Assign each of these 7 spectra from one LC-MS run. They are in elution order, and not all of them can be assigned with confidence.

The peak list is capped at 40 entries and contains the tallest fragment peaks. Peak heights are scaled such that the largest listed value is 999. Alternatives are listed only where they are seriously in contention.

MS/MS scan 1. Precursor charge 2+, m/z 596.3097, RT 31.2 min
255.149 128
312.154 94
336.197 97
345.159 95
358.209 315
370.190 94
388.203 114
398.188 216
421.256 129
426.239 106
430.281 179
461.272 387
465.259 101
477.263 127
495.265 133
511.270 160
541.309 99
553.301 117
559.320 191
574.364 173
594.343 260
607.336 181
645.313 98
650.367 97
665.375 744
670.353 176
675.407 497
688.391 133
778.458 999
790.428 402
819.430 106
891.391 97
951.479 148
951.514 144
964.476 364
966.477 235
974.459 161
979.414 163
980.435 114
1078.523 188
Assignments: 461.272 -> y4, 574.364 -> y5, 675.407 -> y6, 790.428 -> y7, 964.476 -> y8, 1078.523 -> y9
Proposed sequence: LNC[+71.0371]DTISQVK (99%)
Theoretical neutral mass: 1190.5965 Da
Backbone bonds with an ion: 6 of 9
From protein: Plexin-B2 (PLXNB2, O15031)
Peptide ends: one end was not made by the enzyme

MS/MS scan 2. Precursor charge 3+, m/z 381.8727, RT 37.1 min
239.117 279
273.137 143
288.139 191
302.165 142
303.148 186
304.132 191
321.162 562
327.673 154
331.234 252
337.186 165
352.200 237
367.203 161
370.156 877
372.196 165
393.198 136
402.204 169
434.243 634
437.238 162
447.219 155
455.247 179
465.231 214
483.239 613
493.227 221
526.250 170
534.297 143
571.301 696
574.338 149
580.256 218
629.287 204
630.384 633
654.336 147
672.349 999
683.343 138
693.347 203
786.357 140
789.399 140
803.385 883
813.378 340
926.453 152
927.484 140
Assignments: 321.162 -> y2, 434.243 -> y3, 571.301 -> y4, 672.349 -> y5, 803.385 -> y6, 402.204 -> y6 2+, 303.148 -> y2-H2O, 304.132 -> y2-NH3, 654.336 -> y5-H2O, 327.673 -> y5-H2O 2+, 786.357 -> y6-NH3, 393.198 -> y6-H2O 2+, 693.347 -> b6-NH3, 288.139 -> int. IC[+71.0371], 352.200 -> int. THI, 370.156 -> int. MTH, 483.239 -> int. LMTH
Proposed sequence: INLMTHIC[+71.0371]K (99%)
Theoretical neutral mass: 1142.5940 Da
Backbone bonds with an ion: 5 of 8
From protein: V-type proton ATPase subunit H (ATP6V1H, Q9UI12)
Peptide ends: one end was not made by the enzyme

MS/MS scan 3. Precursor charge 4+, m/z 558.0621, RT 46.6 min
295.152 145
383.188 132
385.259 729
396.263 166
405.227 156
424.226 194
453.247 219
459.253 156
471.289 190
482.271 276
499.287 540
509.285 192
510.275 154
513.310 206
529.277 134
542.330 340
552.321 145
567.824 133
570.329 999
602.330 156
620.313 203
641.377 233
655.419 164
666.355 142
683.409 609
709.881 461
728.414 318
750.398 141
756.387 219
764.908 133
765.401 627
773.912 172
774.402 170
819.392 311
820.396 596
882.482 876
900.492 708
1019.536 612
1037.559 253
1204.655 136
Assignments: -
Proposed sequence: unassigned

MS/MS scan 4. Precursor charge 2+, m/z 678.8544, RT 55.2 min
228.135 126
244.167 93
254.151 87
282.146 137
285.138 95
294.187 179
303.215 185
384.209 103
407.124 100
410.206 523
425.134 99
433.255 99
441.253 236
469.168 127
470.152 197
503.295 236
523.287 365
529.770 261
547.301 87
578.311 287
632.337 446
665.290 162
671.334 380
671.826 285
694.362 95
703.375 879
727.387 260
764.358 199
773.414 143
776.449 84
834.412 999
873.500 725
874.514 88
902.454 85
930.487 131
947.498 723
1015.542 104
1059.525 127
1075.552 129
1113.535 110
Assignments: 303.215 -> y2, 503.295 -> y4, 632.337 -> y5, 703.375 -> y6, 834.412 -> y7, 947.498 -> y8, 1075.552 -> y9, 282.146 -> b3, 410.206 -> b4, 523.287 -> b5, 529.770 -> y9-NH3 2+, 254.151 -> a3, 228.135 -> int. VQ
Proposed sequence: [-18.0106]-EAVQLMAEAEKR (75%); alternatively none of these (25%)

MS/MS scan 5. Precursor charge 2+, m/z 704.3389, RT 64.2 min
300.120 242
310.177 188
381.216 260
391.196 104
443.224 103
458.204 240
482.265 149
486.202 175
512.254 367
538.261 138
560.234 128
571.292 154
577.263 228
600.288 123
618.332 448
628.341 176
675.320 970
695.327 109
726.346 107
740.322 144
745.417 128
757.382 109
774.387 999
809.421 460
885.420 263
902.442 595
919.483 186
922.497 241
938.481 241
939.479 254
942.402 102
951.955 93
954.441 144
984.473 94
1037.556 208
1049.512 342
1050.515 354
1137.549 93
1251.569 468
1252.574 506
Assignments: 310.177 -> y2, 381.216 -> y3, 512.254 -> y4, 675.320 -> y5, 774.387 -> y6, 902.442 -> y7, 1049.512 -> y8, 1251.569 -> y10, 885.420 -> y7-NH3, 695.327 -> precursor-H2O 2+, 391.196 -> int. QVY, 1050.515 -> y8 iso1, 1252.574 -> y10 iso1
Proposed sequence: GVN[+0.9840]SFQVYMAYK (95%)
Theoretical neutral mass: 1406.6540 Da
Backbone bonds with an ion: 8 of 11
From protein: Dihydropyrimidinase-related protein 1 (CRMP1, Q14194)

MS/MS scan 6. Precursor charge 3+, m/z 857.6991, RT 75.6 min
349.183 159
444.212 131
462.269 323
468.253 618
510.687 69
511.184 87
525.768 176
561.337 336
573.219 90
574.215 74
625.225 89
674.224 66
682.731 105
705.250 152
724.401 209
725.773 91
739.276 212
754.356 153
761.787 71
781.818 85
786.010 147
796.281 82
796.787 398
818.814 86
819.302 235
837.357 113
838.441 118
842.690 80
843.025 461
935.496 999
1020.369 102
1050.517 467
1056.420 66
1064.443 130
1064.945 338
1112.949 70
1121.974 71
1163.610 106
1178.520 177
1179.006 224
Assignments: 349.183 -> y3, 462.269 -> y4, 561.337 -> y5, 724.401 -> y6, 838.441 -> y7, 935.496 -> y8, 468.253 -> y8 2+, 1050.517 -> y9, 525.768 -> y9 2+, 1163.610 -> y10, 1064.443 -> y19 2+, 444.212 -> b4, 1112.949 -> y20-NH3 2+
Proposed sequence: TDLNPDNLQGGDDLDPNYVLSSR, carrying an iron(III) ion in place of three protons (+52.911 Da) at an undetermined site (40%); alternatively none of these (60%)

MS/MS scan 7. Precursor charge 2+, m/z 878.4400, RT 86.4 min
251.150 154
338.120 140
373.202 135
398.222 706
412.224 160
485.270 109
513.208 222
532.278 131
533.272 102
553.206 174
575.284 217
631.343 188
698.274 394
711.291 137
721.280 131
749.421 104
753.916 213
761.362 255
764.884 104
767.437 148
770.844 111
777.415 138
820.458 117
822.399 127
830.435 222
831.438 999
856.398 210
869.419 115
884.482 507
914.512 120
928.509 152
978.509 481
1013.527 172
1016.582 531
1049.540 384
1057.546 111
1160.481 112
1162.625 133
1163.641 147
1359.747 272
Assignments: 749.421 -> y7, 820.458 -> y8, 1016.582 -> y10, 338.120 -> b2, 553.206 -> b4, 532.278 -> y5-NH3, 721.280 -> b5-H2O, 869.419 -> precursor-NH3 2+
Proposed sequence: YC[+71.0371]NTWPVAISMLASK isolated at M+1 (90%)
Theoretical neutral mass: 1753.8531 Da
Backbone bonds with an ion: 5 of 14
From protein: Sorbitol dehydrogenase (SORD, Q00796)

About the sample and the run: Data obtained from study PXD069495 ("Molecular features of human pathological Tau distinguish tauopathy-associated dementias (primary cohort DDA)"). This sample is of Homo sapiens origin. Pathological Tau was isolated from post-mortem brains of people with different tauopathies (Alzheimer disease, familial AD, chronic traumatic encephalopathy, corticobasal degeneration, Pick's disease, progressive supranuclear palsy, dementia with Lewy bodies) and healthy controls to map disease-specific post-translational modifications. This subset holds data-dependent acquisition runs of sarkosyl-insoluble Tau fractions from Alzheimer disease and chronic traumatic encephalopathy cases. Sample details: material: cerebral cortex; clinical group: Alzheimer disease; extract: sarkosyl-insoluble fraction. The enzyme used for digestion was trypsin. Tandem mass spectra were obtained on timsTOF Pro.